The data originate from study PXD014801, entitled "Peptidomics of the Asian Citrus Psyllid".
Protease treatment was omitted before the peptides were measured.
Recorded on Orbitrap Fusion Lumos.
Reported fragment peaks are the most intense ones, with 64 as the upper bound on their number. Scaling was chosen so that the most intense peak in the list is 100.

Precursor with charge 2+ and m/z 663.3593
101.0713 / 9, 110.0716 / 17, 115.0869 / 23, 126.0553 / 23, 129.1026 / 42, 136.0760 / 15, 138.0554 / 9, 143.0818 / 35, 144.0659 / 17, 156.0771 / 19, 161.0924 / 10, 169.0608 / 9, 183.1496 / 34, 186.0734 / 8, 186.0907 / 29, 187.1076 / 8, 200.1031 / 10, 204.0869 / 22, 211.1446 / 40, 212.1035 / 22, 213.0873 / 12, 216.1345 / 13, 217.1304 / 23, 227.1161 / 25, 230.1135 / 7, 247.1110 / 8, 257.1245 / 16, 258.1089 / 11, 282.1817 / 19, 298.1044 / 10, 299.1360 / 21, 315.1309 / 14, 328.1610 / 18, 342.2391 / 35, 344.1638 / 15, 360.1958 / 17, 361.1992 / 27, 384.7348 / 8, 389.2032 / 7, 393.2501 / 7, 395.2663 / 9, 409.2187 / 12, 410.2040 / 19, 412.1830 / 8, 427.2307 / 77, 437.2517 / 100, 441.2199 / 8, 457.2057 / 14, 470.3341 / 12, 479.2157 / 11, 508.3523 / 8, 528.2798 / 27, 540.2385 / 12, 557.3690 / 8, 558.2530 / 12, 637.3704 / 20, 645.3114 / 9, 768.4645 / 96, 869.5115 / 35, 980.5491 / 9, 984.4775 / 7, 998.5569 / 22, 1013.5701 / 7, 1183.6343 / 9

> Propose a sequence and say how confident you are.
  AAGQETPNSKPIL (near certain)

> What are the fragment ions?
{"y3": 342.2391, "y4": 470.3341, "y5": 557.3690, "y7": 768.4645, "y7++": 384.7348, "y8": 869.5115, "y9": 998.5569, "y11": 1183.6343, "b2": 143.0818, "b3": 200.1031, "b4": 328.1610, "b5": 457.2057, "b6": 558.2530, "b10": 984.4775, "y9-H2O": 980.5491, "b6-H2O": 540.2385, "a2": 115.0869, "internal AGQ": 257.1245, "internal PNS": 299.1360, "internal GQE": 315.1309, "internal PNSK": 427.2307, "internal PNSKPI": 637.3704, "imm Q": 101.0713}

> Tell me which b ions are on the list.
b2, b3, b4, b5, b6 and b10.